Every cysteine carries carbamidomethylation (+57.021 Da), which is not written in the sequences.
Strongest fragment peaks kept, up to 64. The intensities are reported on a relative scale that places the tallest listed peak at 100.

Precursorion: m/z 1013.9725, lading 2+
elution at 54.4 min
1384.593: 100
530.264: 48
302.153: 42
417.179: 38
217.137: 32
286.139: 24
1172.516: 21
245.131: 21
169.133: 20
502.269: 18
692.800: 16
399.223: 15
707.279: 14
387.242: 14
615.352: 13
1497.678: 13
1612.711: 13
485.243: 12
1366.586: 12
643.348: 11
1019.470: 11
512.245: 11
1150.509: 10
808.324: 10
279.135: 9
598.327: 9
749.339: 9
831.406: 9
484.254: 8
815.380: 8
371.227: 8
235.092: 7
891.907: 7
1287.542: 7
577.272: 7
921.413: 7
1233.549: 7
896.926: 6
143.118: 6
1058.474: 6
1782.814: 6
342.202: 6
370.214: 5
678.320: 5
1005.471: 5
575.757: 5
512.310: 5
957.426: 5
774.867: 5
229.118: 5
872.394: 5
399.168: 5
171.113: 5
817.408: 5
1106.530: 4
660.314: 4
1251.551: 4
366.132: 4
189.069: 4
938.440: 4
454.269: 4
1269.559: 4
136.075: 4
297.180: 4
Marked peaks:
y2 +TD	235.092
y3 +M	366.132
y6 +HGF	707.279
y7 +T	808.324
y8 +L	921.413
y9 +H	1058.474
y11 +GG	1172.516
y12 +D	1287.542
y13 +P	1384.593
y13(2+)	692.800
y14 +L	1497.678
y14(2+)	749.339
y15 +D	1612.711
y17 +GL	1782.814
y17(2+)	891.907
y18(2+) +M	957.426
b2 +IM	245.131
b3 +G	302.153
b5 +LD	530.264
b6 +L	643.348
b11	1106.530
b16(2+)	831.406
b17(2+) +M	896.926
y13-H2O	1366.586
b18-H2O(2+)	938.440
a2	217.137
a5	502.269
a6	615.352
internal GL-CO	143.118
internal GL	171.113
internal MG	189.069
internal LD	229.118
internal GLD	286.139
internal LDL	342.202
internal GLDL	399.223
internal MGLD	417.179
internal PDGGHL	577.272
Best hit: IMGLDLPDGGHLTHGFMTD [confident]
Error: +0.8 ppm | Intensity explained: 75% | Bond coverage: 14 of 18 | Protein: Serine hydroxymethyltransferase, cytosolic (SHMT1, P34896) | Location: 138-156 | Taxon: Homo sapiens | Precursor neutral mass: 2025.930 Da | Order not shown by the fragments: H14-F16, T18-D19

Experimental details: Taxonomy: Homo sapiens. Fragmented by HCD.